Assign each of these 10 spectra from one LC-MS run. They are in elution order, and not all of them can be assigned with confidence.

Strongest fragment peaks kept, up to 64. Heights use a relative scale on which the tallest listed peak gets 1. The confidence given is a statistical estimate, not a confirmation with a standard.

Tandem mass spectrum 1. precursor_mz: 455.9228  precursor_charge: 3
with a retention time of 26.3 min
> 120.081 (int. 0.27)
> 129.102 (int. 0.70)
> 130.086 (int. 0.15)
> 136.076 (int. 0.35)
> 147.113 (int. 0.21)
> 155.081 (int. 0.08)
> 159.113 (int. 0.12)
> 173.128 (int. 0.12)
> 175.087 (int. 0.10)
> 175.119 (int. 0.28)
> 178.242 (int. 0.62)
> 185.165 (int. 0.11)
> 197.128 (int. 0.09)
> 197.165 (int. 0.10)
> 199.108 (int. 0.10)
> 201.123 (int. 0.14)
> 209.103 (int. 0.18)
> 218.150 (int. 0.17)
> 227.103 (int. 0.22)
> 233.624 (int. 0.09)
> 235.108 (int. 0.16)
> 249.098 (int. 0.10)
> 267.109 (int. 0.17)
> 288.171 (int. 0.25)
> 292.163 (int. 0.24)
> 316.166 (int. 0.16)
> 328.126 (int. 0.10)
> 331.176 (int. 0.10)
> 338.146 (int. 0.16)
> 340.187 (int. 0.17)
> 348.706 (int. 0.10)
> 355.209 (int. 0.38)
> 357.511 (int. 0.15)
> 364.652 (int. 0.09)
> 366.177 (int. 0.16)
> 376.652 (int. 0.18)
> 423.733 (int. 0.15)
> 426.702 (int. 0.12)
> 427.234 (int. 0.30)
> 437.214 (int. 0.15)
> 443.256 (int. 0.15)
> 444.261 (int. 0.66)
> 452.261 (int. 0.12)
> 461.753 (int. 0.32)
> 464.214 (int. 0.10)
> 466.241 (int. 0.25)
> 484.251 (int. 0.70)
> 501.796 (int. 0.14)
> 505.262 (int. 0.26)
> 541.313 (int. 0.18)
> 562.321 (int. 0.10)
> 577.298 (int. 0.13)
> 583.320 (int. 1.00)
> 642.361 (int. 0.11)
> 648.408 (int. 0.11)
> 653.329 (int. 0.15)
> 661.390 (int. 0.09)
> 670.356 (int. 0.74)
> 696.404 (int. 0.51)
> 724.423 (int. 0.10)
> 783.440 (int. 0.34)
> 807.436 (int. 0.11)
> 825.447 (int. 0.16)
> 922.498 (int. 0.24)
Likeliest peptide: KW[+15.9949]LPELVEHAK
How sure: 75%
Peaks accounted for:
129.102: y1-H2O
130.086: y1-NH3
147.113: y1
199.108: int PE-CO
201.123: y2-NH3
209.103: int HA
218.150: y2
227.103: int PE
233.624: y4-H2O²⁺
249.098: int EH-H2O
267.109: int EH
288.171: int W[+15.9949]L-CO
292.163: y5²⁺
316.166: int W[+15.9949]L
331.176: b2
338.146: int EHA
340.187: int LPE
348.706: y6²⁺
355.209: y3
366.177: int VEH
427.234: b3-NH3
437.214: int VEHA
444.261: b3
461.753: y8²⁺
466.241: y4-H2O
484.251: y4
541.313: b4
583.320: y5
642.361: a5
653.329: b5-NH3
670.356: b5
696.404: y6
783.440: b6
807.436: y7-H2O
825.447: y7
922.498: y8

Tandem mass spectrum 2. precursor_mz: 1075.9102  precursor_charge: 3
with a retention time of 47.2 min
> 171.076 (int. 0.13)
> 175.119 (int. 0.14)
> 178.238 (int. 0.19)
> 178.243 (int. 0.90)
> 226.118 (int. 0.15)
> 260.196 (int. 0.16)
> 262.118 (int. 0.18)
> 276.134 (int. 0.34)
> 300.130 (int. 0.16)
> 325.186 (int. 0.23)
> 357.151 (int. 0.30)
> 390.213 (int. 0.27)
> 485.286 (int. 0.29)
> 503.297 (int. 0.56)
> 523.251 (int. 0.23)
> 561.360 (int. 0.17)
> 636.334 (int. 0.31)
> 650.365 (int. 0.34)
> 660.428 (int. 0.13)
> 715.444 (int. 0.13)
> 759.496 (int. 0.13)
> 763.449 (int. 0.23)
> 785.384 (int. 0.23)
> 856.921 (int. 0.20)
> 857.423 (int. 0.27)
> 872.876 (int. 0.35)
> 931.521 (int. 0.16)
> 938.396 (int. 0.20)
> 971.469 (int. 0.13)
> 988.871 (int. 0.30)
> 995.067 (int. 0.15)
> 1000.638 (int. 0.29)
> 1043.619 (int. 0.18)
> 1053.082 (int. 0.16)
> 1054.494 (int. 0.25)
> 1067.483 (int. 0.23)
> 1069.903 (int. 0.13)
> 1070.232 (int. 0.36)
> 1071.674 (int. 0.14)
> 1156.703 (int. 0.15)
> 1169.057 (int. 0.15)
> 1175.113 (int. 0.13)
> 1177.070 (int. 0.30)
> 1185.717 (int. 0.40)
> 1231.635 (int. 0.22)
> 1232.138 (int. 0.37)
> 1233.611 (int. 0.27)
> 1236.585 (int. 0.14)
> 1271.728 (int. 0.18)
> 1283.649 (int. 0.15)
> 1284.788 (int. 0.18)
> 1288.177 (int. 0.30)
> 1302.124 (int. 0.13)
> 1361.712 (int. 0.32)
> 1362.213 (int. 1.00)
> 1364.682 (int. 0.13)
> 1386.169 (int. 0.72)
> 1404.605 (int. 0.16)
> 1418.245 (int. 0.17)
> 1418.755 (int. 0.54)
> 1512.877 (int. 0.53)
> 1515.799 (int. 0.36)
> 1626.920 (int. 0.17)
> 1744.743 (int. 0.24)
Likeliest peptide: FNKLFLNEDDKPHNPMVNAGAIVVTSLIK isolated at M+1
How sure: 99%
Molecular formula: C146H234N38O42S | Cleavages seen: 18 of 28
Peaks accounted for:
260.196: y2
262.118: b2
390.213: b3
485.286: b4-H2O
503.297: b4
561.360: y5
650.365: b5
660.428: y6
759.496: y7
763.449: b6
856.921: b14²⁺
857.423: b14²⁺+i
995.067: y19²⁺
1000.638: y10
1069.903: precursor-NH3³⁺
1070.232: precursor-NH3³⁺+i
1071.674: y11
1177.070: b21²⁺
1185.717: y12
1231.635: y23²⁺
1232.138: y23²⁺+i
1233.611: b22²⁺
1236.585: b10
1284.788: y13
1288.177: y24²⁺
1361.712: y25²⁺
1362.213: y25²⁺+i
1364.682: b11
1418.245: y26²⁺
1418.755: y26²⁺+i
1512.877: y15
1626.920: y16

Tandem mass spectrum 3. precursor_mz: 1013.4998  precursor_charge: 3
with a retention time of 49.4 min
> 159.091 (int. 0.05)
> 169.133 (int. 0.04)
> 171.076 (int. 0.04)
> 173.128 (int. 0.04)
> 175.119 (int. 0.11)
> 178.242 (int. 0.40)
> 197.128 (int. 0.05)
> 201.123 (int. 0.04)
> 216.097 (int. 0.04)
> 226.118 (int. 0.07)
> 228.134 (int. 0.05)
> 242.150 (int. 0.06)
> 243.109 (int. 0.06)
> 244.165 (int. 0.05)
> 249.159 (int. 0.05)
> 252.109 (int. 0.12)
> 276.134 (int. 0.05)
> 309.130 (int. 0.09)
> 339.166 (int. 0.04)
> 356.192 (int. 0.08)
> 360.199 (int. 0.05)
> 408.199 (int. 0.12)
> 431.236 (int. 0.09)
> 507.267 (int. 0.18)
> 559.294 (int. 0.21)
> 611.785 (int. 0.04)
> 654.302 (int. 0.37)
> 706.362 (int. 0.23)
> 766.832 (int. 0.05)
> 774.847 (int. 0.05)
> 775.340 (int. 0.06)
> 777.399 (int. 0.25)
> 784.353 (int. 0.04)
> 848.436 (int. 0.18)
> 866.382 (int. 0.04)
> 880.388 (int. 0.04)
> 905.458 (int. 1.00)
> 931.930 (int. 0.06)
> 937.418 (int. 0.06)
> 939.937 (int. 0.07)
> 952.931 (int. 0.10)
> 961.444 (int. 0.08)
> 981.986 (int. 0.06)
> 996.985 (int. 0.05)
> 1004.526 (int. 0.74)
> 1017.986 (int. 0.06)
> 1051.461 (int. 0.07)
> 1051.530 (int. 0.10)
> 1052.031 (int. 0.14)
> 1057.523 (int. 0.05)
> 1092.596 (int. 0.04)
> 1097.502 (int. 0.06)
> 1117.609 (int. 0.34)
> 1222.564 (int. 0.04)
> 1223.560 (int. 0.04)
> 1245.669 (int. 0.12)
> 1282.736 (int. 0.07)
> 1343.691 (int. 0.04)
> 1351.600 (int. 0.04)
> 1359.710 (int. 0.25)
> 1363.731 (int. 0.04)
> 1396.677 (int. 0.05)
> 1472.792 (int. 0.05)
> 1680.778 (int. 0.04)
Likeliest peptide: NHGVVM[+15.9949]PDANK[+43.0058]ENTLNQLVGAAFGAAGQR
How sure: 90%
Molecular formula: C127H204N42O43S | Cleavages seen: 23 of 28
Peaks accounted for:
175.119: y1
216.097: int NT
228.134: int LN
242.150: int QL
243.109: int NQ
252.109: b2
276.134: int AFG
309.130: b3
356.192: int LNQ
360.199: y3
408.199: b4
431.236: y4
507.267: b5
559.294: y6
611.785: b11²⁺
654.302: b6
706.362: y7
774.847: b14-H2O²⁺
775.340: b14-NH3²⁺
777.399: y8
848.436: y9
866.382: b8
905.458: y10
937.418: b9
952.931: b17-NH3²⁺
961.444: b17²⁺
1004.526: y11
1017.986: b18²⁺
1051.461: b10
1051.530: y20²⁺
1052.031: y20²⁺+i
1117.609: y12
1222.564: b11
1223.560: b11+i
1245.669: y13
1351.600: b12
1359.710: y14
1472.792: y15

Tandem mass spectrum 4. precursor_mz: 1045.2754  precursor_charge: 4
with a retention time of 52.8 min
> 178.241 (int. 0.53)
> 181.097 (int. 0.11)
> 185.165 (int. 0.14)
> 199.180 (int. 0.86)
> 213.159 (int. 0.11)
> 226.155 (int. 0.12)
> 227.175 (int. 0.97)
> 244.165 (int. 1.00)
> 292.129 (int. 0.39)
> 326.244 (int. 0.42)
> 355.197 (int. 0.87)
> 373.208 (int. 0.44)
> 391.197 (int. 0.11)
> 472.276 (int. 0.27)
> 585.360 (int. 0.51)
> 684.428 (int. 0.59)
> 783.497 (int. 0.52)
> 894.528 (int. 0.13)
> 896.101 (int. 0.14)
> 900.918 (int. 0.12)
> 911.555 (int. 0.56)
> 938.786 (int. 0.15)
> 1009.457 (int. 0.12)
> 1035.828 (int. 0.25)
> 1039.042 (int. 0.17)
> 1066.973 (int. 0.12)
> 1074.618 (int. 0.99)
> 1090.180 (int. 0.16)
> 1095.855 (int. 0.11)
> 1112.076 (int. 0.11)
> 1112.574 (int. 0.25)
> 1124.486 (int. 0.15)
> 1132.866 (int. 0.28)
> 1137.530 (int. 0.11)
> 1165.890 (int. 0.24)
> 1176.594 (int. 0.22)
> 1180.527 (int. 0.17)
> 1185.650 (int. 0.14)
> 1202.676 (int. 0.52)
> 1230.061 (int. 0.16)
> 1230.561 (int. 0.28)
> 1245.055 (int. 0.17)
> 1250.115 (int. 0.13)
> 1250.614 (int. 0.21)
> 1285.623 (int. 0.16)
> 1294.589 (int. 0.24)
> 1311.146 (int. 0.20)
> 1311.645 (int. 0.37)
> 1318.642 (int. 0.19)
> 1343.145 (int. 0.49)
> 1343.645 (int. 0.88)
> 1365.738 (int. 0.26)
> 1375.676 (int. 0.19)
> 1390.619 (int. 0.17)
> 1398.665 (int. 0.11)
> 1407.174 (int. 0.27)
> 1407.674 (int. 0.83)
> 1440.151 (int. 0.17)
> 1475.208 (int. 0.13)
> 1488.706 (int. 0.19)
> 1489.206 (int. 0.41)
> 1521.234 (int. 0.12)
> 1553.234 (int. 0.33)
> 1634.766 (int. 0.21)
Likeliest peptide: ILVLDDTNHER[+0.9840]ERLEQLFEM[+15.9949]ADQYQYQVVLVEPK
How sure: 60%
Next best: ILVLDDTNHERER[+0.9840]LEQLFEM[+15.9949]ADQYQYQVVLVEPK 20%; ILVLDDTN[+0.9840]HERERLEQLFEM[+15.9949]ADQYQYQVVLVEPK 15%
The site of the modification is ambiguous.
Peaks accounted for, taking the likeliest candidate:
185.165: int LV-CO
199.180: a2
213.159: int LV
226.155: y2-H2O
227.175: b2
244.165: y2
292.129: int QY
326.244: b3
355.197: y3-H2O
373.208: y3
391.197: int YQV
472.276: y4
585.360: y5
684.428: y6
783.497: y7
894.528: y8-NH3
911.555: y8
1074.618: y9
1112.076: b18²⁺
1112.574: b18²⁺+i
1176.594: b19²⁺
1185.650: y10-NH3
1202.676: y10
1250.115: b20²⁺
1250.614: b20²⁺+i
1285.623: b21²⁺
1343.145: b22²⁺
1343.645: b22²⁺+i
1365.738: y11
1398.665: b23-NH3²⁺
1407.174: b23²⁺
1407.674: b23²⁺+i
1488.706: b24²⁺
1489.206: b24²⁺+i

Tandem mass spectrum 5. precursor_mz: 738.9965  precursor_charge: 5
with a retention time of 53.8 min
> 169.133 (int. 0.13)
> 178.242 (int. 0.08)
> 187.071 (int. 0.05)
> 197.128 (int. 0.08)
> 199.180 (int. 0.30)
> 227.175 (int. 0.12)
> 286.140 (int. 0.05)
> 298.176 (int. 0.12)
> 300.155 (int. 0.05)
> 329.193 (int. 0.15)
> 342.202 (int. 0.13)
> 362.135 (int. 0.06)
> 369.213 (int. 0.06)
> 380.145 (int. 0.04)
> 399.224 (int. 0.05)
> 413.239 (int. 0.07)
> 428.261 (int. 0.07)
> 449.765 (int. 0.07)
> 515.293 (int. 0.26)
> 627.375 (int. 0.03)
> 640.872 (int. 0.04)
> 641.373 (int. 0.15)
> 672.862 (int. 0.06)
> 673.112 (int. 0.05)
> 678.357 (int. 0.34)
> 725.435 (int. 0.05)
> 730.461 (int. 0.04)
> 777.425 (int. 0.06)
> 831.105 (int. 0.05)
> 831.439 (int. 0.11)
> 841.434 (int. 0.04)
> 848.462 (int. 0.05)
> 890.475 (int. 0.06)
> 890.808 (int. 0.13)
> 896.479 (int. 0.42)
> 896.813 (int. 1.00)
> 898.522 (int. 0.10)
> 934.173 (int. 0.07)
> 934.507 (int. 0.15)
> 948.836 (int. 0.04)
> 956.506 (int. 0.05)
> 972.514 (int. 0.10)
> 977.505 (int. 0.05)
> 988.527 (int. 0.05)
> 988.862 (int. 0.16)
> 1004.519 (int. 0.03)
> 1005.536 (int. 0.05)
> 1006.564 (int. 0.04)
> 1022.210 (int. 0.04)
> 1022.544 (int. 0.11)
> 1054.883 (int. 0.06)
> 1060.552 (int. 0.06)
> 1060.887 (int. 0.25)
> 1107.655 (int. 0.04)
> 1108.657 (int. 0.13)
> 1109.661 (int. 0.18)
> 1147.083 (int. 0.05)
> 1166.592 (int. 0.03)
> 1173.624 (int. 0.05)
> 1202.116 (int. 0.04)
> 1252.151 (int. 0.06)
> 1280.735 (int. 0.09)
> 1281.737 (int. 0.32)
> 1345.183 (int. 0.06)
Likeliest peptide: unidentified

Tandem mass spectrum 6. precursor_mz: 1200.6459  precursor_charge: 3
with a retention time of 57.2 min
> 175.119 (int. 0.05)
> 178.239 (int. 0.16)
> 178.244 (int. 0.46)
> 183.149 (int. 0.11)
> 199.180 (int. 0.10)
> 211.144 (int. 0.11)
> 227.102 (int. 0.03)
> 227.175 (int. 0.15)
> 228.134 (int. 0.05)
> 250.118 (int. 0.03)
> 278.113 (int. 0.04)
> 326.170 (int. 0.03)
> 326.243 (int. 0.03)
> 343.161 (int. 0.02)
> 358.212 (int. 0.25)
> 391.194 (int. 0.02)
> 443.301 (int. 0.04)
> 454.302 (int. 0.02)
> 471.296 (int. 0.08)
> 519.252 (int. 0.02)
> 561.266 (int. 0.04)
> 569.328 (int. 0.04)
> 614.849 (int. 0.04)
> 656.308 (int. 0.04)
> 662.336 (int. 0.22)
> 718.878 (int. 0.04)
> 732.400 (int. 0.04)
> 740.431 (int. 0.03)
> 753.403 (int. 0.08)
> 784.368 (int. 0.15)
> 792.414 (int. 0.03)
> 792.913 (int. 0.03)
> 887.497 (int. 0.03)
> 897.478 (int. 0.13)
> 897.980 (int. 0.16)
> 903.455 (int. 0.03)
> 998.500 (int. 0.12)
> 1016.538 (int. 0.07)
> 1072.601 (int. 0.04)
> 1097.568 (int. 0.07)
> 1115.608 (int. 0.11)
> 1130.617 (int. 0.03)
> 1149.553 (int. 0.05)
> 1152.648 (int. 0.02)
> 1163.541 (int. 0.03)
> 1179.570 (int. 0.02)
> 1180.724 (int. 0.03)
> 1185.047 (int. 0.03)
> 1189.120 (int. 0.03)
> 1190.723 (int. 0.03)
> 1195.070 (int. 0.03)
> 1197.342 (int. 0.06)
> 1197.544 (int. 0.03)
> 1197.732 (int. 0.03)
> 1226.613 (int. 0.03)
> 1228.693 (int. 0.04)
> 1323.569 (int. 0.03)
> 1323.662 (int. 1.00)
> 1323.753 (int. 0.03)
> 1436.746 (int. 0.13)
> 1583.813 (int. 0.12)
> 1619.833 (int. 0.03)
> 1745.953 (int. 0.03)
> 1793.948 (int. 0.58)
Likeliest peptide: LLVQDK[+43.0058]FEVLNYTSIPIFLPEVTIGAHQTDR
How sure: 90%
Molecular formula: C165H259N41O49 | Cleavages seen: 22 of 30
Peaks accounted for:
175.119: y1
183.149: int IP-CO
199.180: a2
211.144: int IP
227.102: int PE
227.175: b2
228.134: int VQ
250.118: int NY-CO
278.113: int NY
326.170: int PEV
326.243: b3
343.161: int VQD
358.212: int PIF
391.194: y3
454.302: b4
471.296: int IPIF
519.252: y4
569.328: b5
614.849: b10²⁺
656.308: y5
662.336: y12²⁺
718.878: y13²⁺
740.431: b6
753.403: b12²⁺
784.368: y7
792.414: y14²⁺
792.913: y14²⁺+i
887.497: b7
897.478: y16²⁺
897.980: y16²⁺+i
998.500: y9
1016.538: b8
1097.568: y10
1115.608: b9
1130.617: b19-NH3²⁺
1226.613: y11
1228.693: b10
1323.662: y12
1436.746: y13
1583.813: y14
1793.948: y16

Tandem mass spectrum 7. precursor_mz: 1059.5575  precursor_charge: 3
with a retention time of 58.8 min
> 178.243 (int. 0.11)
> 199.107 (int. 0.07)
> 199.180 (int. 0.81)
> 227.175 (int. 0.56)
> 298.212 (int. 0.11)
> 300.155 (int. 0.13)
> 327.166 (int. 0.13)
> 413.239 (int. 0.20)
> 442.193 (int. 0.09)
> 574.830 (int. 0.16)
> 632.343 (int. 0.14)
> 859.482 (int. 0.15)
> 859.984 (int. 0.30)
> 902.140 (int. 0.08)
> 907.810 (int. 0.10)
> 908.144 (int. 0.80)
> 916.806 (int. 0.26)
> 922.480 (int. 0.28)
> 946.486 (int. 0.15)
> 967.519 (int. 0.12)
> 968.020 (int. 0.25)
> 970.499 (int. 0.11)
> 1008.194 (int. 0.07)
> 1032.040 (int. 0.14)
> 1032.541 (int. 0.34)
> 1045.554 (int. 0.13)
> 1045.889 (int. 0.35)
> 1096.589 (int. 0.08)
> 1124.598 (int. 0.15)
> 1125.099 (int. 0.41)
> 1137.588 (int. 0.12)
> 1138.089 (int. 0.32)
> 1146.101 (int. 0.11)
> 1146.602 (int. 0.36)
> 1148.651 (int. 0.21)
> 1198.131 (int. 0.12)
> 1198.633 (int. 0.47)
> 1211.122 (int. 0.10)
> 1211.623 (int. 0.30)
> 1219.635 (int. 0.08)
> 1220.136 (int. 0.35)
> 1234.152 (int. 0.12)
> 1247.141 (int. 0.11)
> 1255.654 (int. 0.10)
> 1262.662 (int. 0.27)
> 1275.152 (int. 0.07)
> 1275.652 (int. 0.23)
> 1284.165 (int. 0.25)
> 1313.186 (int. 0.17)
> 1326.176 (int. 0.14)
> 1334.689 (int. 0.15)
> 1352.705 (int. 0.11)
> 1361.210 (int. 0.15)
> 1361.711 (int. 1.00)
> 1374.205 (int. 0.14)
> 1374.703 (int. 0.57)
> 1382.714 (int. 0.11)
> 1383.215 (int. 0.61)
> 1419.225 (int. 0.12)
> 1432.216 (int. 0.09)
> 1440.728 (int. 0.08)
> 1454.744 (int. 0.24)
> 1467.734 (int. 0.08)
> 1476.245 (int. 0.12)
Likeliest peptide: LLADPTGAFGK[+43.0058]ETDLLLDDSLVSIFGNRR
How sure: 30%
Peaks accounted for:
199.180: a2
227.175: b2
298.212: b3
300.155: int LAD
327.166: int PTGA
413.239: b4
574.830: y10²⁺
632.343: y11²⁺
859.482: y15²⁺
859.984: y15²⁺+i
967.519: y17²⁺
968.020: y17²⁺+i
1032.040: y18²⁺
1032.541: y18²⁺+i
1137.588: y20-NH3²⁺
1138.089: y20-NH3²⁺+i
1146.101: y20²⁺
1148.651: y10
1211.122: y21-NH3²⁺
1219.635: y21²⁺
1255.654: b24-H2O²⁺
1275.152: y23-NH3²⁺
1374.205: y25-NH3²⁺
1382.714: y25²⁺

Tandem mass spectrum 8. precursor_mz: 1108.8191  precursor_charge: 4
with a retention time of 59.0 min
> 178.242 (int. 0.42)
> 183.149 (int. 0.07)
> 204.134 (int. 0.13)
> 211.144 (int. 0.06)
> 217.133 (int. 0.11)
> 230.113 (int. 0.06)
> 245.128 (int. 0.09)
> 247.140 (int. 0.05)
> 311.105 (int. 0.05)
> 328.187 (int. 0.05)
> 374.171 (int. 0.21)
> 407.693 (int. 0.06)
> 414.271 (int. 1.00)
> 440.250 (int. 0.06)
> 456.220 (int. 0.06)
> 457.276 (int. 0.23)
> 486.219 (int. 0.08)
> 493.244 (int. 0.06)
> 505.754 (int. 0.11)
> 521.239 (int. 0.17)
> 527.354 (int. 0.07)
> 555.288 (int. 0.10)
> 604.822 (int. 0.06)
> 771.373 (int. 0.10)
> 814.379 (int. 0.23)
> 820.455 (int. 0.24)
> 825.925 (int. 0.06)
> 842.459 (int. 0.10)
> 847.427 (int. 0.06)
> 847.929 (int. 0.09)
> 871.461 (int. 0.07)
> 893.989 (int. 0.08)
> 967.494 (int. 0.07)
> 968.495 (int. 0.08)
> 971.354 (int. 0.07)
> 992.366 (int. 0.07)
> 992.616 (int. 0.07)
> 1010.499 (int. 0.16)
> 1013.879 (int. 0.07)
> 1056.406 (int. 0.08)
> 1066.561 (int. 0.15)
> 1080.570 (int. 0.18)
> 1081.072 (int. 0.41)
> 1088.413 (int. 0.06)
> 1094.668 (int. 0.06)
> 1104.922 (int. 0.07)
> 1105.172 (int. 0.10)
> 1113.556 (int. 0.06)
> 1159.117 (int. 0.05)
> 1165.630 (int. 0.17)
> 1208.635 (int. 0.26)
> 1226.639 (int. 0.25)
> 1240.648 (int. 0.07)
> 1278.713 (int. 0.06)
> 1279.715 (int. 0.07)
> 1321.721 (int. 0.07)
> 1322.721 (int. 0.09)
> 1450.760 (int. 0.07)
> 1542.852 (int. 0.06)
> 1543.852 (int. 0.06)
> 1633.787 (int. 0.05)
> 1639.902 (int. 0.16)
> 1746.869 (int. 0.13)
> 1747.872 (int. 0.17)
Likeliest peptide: no reliable match

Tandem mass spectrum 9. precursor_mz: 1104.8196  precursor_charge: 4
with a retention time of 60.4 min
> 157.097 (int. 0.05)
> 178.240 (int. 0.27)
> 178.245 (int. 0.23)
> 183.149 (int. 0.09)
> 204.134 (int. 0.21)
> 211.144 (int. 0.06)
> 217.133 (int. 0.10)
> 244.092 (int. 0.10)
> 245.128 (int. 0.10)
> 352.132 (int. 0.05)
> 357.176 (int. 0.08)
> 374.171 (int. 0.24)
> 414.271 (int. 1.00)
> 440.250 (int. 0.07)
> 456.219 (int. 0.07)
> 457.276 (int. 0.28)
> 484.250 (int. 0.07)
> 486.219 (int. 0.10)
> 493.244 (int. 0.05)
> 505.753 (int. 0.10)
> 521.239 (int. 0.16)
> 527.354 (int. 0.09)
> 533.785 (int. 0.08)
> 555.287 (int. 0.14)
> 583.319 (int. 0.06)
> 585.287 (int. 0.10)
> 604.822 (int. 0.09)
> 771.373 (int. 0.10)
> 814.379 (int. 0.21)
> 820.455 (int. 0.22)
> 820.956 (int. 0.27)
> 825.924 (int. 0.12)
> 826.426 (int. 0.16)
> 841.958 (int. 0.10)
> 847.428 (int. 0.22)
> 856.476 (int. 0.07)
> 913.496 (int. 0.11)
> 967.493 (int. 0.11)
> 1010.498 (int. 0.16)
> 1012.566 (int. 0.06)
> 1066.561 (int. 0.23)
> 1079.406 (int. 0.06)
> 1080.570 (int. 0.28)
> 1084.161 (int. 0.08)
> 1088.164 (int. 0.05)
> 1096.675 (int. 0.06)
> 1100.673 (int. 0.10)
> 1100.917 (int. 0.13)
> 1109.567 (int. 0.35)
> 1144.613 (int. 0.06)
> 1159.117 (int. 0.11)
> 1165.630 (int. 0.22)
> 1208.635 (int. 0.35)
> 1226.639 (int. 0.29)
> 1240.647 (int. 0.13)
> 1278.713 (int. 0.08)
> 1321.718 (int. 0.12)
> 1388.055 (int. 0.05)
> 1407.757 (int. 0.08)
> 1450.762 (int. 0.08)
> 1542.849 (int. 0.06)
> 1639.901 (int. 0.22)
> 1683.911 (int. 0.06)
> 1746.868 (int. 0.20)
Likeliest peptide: unknown

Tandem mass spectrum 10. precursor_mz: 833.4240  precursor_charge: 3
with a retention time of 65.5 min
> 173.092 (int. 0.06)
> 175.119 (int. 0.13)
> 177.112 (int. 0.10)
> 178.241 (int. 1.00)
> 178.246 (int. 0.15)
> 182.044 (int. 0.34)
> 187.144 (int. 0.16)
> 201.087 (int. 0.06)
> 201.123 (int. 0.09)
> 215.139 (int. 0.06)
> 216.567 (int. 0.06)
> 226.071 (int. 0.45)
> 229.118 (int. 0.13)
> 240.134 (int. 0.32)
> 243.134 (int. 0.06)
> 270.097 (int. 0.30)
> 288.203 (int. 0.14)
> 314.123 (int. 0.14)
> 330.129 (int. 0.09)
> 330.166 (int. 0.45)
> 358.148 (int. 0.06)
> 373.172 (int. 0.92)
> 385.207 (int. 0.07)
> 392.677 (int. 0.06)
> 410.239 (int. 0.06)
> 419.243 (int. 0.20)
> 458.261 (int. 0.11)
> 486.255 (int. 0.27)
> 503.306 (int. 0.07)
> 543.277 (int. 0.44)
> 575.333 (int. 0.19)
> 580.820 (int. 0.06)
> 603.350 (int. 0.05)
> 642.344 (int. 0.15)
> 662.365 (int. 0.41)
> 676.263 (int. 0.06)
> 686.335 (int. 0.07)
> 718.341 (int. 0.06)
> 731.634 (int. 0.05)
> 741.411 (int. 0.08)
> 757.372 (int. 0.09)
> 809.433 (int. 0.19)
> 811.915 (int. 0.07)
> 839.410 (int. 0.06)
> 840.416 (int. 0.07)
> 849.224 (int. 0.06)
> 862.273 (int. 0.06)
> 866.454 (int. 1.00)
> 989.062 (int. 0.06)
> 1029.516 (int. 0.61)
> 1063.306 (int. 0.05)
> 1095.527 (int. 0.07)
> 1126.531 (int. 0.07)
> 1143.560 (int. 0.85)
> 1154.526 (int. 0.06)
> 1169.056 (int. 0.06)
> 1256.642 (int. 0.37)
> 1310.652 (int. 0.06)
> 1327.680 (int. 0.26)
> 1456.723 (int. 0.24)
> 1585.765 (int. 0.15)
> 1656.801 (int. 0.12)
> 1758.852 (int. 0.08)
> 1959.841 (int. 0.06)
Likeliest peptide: [+43.0058]-TIDIGVVTAEEALNYGFSGVMLR
How sure: 85%
Molecular formula: C110H176N28O36S | Cleavages seen: 19 of 22
Peaks accounted for:
173.092: int TA
175.119: y1
201.087: int AE
201.123: int VT
229.118: int ID
240.134: b2-H2O
288.203: y2
330.129: int AEE
373.172: b3
385.207: int DIGV
419.243: y3
458.261: a4
486.255: b4
543.277: b5
575.333: y5
642.344: b6
662.365: y6
741.411: b7
809.433: y7
866.454: y8
1029.516: y9
1126.531: y10-NH3
1143.560: y10
1256.642: y11
1310.652: y12-NH3
1327.680: y12
1456.723: y13
1585.765: y14
1656.801: y15

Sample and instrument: The specimen is from Homo sapiens. Digestion protease: trypsin. Recorded with HCD fragmentation (instrument: Orbitrap Fusion Lumos).